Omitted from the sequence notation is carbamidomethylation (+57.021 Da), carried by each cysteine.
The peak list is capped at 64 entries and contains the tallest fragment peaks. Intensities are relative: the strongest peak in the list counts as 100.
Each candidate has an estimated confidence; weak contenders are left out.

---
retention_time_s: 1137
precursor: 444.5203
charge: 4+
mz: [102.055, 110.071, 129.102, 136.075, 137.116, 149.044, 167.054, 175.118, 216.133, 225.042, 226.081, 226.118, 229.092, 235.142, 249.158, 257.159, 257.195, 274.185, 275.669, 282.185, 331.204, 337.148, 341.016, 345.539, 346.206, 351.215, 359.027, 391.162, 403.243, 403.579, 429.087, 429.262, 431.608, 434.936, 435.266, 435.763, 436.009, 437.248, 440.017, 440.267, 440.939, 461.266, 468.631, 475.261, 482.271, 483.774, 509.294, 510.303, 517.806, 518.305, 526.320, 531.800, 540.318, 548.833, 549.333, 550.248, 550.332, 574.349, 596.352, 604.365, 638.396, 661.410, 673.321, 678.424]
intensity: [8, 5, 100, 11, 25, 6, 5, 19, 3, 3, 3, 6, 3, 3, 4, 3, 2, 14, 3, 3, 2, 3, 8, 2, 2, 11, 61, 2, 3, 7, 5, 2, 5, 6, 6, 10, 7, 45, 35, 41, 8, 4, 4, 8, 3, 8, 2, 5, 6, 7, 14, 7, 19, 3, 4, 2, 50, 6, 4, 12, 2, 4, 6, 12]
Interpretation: ENKKKKNNIKLYVR [99%]
Mods: none
Chemical formula: C79H139N25O21
Monoisotopic mass: 1774.0577 Da
Mass error: -3.2 ppm
Residues whose order the peaks leave open: E1-K3, N8-I9
Identified fragments:
- 102.055: a1
- 136.075: imm Y
- 175.118: y1
- 226.081: b2-H2O
- 229.092: int(NN)
- 257.159: y2-NH3
- 257.195: int(KK)
- 274.185: y2
- 275.669: y4 2+
- 331.204: y5-NH3 2+
- 435.763: b7 2+
- 437.248: y3
- 440.017: precursor-H2O 4+
- 440.267: precursor-NH3 4+
- 468.631: y11 3+
- 482.271: b4-H2O
- 483.774: b8-H2O 2+
- 510.303: y8 2+
- 540.318: b9-H2O 2+
- 550.332: y4
- 574.349: y9 2+
- 604.365: b10-H2O 2+
- 638.396: y10 2+
- 678.424: y5

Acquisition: Sampled organism(s): Homo sapiens. Recorded for this sample: material: cell lysate; method: SILAC, Q Exactive; silac pair: MCF-10A vs MCF-7. Fragmentation mode: HCD.